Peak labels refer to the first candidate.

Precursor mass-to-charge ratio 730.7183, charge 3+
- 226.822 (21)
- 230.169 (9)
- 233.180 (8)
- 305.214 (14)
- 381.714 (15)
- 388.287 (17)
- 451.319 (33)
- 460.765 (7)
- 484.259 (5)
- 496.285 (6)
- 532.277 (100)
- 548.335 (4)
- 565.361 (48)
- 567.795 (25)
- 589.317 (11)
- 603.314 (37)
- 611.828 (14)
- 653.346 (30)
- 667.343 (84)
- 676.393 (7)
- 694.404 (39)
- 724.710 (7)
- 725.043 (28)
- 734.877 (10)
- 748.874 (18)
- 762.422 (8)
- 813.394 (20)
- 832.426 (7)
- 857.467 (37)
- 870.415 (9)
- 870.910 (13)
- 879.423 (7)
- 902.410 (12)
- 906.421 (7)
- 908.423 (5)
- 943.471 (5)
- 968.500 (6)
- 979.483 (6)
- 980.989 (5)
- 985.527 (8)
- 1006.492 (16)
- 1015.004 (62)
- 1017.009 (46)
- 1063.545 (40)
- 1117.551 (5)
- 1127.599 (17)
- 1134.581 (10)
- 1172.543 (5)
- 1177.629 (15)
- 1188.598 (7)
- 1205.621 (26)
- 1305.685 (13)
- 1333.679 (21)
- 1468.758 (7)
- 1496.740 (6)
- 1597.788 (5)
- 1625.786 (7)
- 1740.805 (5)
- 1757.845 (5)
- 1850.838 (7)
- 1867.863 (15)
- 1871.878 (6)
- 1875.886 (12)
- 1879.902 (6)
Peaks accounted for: 451.319 [y1], 565.361 [y2], 694.404 [y3], 857.467 [y4], 985.527 [y5], 1127.599 [y7], 762.422 [b3], 381.714 [b3(2+)], 1063.545 [b6], 532.277 [b6(2+)], 1134.581 [b7], 567.795 [b7(2+)], 1205.621 [b8], 603.314 [b8(2+)], 1333.679 [b9], 667.343 [b9(2+)], 1496.740 [b10], 748.874 [b10(2+)], 1625.786 [b11], 813.394 [b11(2+)], 870.415 [b12(2+)], 548.335 [y2-17], 676.393 [y3-18], 968.500 [y5-17], 484.259 [y5-18(2+)], 832.426 [b4-17], 1117.551 [b7-17], 1188.598 [b8-17], 1177.629 [a8], 1305.685 [a9], 1597.788 [a11], 724.710 [p-18(3+)], 725.043 [p-17(3+)], 305.214 [tag ion], 870.910 [b12(2+)+i]
Best match: [TMTpro]-WRDSVDAAQYENK[TMTpro]
Match confidence: almost certain
Not ruled out: nothing close
Modified residues: a TMTpro tag on the N-terminus and a TMTpro tag on K13
Share of listed intensity explained: 67%
Backbone bonds with an ion: 8 of 12
Protein: 30S ribosomal protein S1 (B9G79_12765, A0A1Z3NA98)
Position in protein: 328-340
Measured neutral mass: 2189.133 Da
Residues whose order the peaks leave open: W1-D3, S4-D6

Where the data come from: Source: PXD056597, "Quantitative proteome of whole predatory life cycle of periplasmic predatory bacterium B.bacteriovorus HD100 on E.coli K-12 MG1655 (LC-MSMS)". Species: Bdellovibrio bacteriovorus HD100. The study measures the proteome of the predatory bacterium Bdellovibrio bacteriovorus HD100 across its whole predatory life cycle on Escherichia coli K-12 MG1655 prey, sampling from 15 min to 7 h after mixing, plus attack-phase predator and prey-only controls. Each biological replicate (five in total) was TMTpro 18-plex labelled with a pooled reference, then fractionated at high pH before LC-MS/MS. Recorded for this sample: strain: HD100 and K-12 MG1655; material: cell pellet; genotype: wild type; medium: Ca/HEPES buffer. The digestion used trypsin. Note that the instrument was Orbitrap Fusion Lumos.